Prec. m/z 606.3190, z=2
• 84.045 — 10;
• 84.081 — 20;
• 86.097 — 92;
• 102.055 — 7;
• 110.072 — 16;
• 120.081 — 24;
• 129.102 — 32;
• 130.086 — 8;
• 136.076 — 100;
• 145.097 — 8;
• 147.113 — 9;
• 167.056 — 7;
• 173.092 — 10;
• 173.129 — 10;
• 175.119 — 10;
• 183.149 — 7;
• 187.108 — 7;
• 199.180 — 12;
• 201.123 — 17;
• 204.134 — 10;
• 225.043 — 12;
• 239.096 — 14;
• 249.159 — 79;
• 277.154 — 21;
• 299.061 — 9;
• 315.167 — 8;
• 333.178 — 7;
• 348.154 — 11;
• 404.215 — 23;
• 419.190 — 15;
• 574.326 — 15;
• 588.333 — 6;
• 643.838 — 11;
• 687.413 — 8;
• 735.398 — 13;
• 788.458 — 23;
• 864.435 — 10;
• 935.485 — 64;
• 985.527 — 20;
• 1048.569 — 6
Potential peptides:
1. YLAEFAIAE(cam)K (75%)
2. something unlisted (25%)
Explained peaks: immonium Y 136.076; immonium L/I 86.097; a2 249.159; y8 935.485; y1-H2O 129.102; immonium F 120.081; y3 404.215; b2 277.154; immonium K-NH3 84.081; internal AEFA 419.190; y6 735.398; internal AEF 348.154; immonium E-H2O 84.045; y7 864.435; y1 147.113; y2-H2O 315.167; y1-NH3 130.086; y2 333.178; immonium E 102.055; y9 1048.569; y5 588.333

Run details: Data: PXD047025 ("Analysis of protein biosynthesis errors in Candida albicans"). Origin (species): Candida albicans. The protein sample was treated with trypsin for digestion. Measurements were performed with Q Exactive as the instrument.